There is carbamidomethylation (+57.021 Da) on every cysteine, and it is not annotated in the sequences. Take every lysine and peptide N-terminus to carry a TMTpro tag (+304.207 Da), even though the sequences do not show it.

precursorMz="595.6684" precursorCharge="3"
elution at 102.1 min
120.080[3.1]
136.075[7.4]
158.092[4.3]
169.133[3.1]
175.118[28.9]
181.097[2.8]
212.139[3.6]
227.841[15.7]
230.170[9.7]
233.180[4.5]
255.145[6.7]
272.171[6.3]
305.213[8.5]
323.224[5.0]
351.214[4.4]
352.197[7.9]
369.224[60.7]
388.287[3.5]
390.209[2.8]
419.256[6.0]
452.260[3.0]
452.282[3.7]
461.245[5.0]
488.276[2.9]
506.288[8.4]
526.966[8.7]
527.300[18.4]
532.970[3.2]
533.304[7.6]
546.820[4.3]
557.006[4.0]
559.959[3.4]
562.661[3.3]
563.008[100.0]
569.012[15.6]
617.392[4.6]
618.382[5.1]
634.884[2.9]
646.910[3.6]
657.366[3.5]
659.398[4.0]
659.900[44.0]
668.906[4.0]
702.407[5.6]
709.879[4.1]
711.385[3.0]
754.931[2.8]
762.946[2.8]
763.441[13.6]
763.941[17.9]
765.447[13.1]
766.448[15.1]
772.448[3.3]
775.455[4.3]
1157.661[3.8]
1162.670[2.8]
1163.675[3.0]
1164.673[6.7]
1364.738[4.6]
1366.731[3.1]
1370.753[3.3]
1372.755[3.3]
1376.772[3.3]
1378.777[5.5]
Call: NSPVTKT(ph)PPR (almost certain)
Modified residues: phosphorylation on T7 | Chemical formula: C63[13C]14H132N17[15N]4O24P | Calculated mass: 1783.9843 Da | Error: -0.5 ppm | Bonds covered: 7 of 9 | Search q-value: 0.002 | Source protein: Eukaryotic translation initiation factor 4E-binding protein 1 (EIF4EBP1, Q13541) | Protein positions: 64-73 | Organism: Homo sapiens | Observed mass: 1783.983 Da
Explained peaks:
- 563.008: prec-H3PO4³⁺
- 369.224: y3
- 659.900: b7-H3PO4²⁺
- 175.118: y1
- 305.213: intact tag
- 506.288: b2
- 352.197: y3-NH3
- 255.145: y2-NH3
- 272.171: y2
- 419.256: b1
- 702.407: b4
- 618.382: b6²⁺
- 351.214: y3-H2O
- 158.092: y1-NH3
- 1366.731: y9
- 452.260: y4-H3PO4
- 488.276: b2-H2O
- 634.884: y9-H3PO4²⁺

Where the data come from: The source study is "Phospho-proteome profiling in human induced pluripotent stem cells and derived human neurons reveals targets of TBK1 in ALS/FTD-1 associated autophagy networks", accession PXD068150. Sample source (organism): Homo sapiens. The study identifies TBK1 phosphorylation targets linked to ALS/FTD by comparing isogenic induced pluripotent stem cell lines with different TBK1 genotypes, both as proliferating stem cells and as induced excitatory neurons. Samples were multiplexed with TMTpro 18-plex labels and analysed by phosphoproteomics normalised to protein abundance. The sample: method: TMTpro 18-plex, Orbitrap HCD MS2. Enzymatic digestion was performed using trypsin. The fragments were produced by HCD.